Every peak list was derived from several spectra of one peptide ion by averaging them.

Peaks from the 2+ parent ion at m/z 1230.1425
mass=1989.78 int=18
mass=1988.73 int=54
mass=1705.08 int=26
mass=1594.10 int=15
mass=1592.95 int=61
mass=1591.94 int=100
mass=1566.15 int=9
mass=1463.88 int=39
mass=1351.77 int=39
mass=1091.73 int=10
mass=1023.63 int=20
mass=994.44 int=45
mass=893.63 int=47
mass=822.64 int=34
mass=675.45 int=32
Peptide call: LSGTLPAN[Deamidated]IGALSQLEAFSLEGNR
How sure: 45%
Also possible: LSGTLPANIGALSQ[Deamidated]LEAFSLEGNR, probability 40%; something else, probability 15%
Peak labels, assuming the first: 675.45 y6 | 822.64 y7 | 893.63 y8 | 994.44 y19^2 | 1091.73 b12-18 | 1463.88 y13 | 1591.94 y15 | 1592.95 y15 M+1 | 1705.08 y16

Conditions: The biological source of the sample is Arabidopsis thaliana. Fragmentation type: CID. Low-resolution MS/MS; allow 0.5 m/z on fragment masses.